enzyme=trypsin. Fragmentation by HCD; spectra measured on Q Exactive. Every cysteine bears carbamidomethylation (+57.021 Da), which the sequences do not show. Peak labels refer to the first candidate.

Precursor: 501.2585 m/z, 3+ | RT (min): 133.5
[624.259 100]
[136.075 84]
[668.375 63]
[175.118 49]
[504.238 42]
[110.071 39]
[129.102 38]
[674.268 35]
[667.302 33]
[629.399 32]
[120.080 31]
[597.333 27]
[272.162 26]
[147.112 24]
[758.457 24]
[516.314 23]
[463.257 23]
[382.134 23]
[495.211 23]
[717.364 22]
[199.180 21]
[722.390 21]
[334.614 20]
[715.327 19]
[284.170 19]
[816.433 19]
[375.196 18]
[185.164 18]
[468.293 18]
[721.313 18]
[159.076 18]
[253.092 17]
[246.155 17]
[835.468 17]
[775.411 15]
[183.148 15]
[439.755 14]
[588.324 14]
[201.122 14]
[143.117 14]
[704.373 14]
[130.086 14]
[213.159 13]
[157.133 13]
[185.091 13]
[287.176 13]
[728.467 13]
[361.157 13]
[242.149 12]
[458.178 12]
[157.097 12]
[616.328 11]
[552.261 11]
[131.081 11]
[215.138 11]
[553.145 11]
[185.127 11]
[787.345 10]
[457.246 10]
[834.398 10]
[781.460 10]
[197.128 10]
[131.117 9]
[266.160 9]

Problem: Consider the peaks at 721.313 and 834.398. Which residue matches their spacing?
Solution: The separation is 113.085, consistent with leucine or isoleucine (L/I) at residue mass 113.084.

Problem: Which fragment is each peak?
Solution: {"y1 +K": 147.112, "y2 +H": 284.170, "y4 +AL": 468.293, "y5 +E": 597.333, "y6 +A": 668.375, "y7 +L": 781.460, "y8²⁺ +P": 439.755, "b2 +DH": 253.092, "b3 +E": 382.134, "b4 +I": 495.211, "b5 +E": 624.259, "b6 +P": 721.313, "b6²⁺": 361.157, "b7 +L": 834.398, "y1-H2O": 129.102, "y1-NH3": 130.086, "y2-H2O": 266.160, "y11-H2O²⁺": 616.328, "Imm-H": 110.071}

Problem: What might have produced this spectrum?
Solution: {"DHEIEPLAEALHK": "99%"}
Probable second peptide in the scan: SALVLGIAQK, 2+, precursor 500.31. Ions: b2 159.076, b3 272.162, y5 516.314, y6 629.399, y7 728.467